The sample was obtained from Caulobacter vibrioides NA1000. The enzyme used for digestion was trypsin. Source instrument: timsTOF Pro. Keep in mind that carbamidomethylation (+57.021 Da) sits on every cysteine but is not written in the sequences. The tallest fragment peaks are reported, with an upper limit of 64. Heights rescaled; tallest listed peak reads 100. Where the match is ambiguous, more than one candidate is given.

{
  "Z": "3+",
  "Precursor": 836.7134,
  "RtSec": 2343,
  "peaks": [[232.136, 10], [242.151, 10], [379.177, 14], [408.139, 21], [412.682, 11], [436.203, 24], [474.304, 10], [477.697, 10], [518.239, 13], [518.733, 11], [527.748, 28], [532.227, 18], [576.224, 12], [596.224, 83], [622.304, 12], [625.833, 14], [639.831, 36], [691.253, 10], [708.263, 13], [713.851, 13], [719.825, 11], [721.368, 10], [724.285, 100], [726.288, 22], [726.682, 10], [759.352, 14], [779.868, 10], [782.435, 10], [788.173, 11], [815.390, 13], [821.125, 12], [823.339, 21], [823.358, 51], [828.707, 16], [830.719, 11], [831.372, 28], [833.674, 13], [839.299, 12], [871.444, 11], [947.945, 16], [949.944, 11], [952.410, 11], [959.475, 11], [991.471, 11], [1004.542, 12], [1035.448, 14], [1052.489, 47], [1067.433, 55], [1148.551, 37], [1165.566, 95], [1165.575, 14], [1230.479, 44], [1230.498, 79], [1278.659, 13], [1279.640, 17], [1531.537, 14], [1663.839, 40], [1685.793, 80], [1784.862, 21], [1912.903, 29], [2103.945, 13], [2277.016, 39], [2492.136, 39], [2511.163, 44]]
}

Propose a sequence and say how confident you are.
QLCDEHGVLLIYDEVQCGM(ox)GR (99%)

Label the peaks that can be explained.
b2 (242.151), y3 (379.177), int(YDE) (408.139), y4 (436.203), b9-NH3^2 (518.239), y5 (596.224), b11^2 (639.831), y12-H2O^2 (719.825), b12^2 (721.368), y6 (724.285), parent-CH4SO^3 (815.390), y7 (823.358), parent-H2O^3 (830.719), b16-H2O^2 (947.945), y8 (952.410), b9-NH3 (1035.448), b9 (1052.489), y9 (1067.433), b10-NH3 (1148.551), b10 (1165.566), y10 (1230.479), b11 (1278.659), b14 (1685.793), b15 (1784.862), b16 (1912.903), b19 (2277.016)

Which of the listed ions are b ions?
b2, b9, b10, b11, b12, b14, b15, b16 and b19.